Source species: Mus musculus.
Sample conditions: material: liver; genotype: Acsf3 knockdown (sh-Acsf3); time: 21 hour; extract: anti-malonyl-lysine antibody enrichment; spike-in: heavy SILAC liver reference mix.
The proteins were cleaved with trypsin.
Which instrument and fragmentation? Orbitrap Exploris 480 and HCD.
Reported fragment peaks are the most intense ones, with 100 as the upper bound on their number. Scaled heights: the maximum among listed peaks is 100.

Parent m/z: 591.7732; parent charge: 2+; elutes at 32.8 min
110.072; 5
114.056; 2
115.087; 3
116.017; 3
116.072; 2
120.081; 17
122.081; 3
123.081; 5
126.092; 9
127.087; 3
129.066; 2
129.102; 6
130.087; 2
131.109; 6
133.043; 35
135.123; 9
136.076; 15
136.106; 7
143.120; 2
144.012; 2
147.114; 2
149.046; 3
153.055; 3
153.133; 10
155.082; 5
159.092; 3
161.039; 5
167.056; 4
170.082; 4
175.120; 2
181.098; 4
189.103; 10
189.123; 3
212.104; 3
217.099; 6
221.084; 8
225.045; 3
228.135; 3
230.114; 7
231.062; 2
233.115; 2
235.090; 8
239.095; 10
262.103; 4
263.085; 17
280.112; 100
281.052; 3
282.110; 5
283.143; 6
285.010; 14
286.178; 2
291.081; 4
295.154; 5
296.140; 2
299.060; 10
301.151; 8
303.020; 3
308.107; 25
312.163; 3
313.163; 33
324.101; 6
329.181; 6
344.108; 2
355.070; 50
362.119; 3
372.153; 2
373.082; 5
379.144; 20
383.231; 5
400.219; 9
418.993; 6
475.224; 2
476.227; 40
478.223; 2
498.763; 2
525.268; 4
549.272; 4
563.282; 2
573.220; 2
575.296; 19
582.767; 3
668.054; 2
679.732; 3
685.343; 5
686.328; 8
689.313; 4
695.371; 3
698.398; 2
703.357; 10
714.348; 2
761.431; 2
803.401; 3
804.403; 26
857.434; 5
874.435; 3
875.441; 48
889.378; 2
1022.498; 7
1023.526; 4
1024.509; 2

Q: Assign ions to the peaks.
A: 153.133 = y1, 313.163 = y2, 476.227 = y3, 575.296 = y4, 703.357 = y5, 804.403 = y6, 875.441 = y7, 308.107 = b2, 379.144 = b3, 135.123 = y1-H2O, 136.106 = y1-NH3, 295.154 = y2-H2O, 296.140 = y2-NH3, 686.328 = y5-NH3, 857.434 = y7-H2O, 689.313 = b6-H2O, 133.043 = a1, 280.112 = a2, 582.767 = precursor-H2O(2+), 212.104 = internal TQ-H2O, 228.135 = internal QV, 230.114 = internal TQ, 301.151 = internal ATQ, 324.101 = internal YC[+57.0215], 329.181 = internal TQV, 400.219 = internal ATQV, 120.081 = imm F, 136.076 = imm Y

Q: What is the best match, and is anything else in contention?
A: C[+57.0215]FATQVYC[+57.0215]K[+6.0201]
Certainty: 99%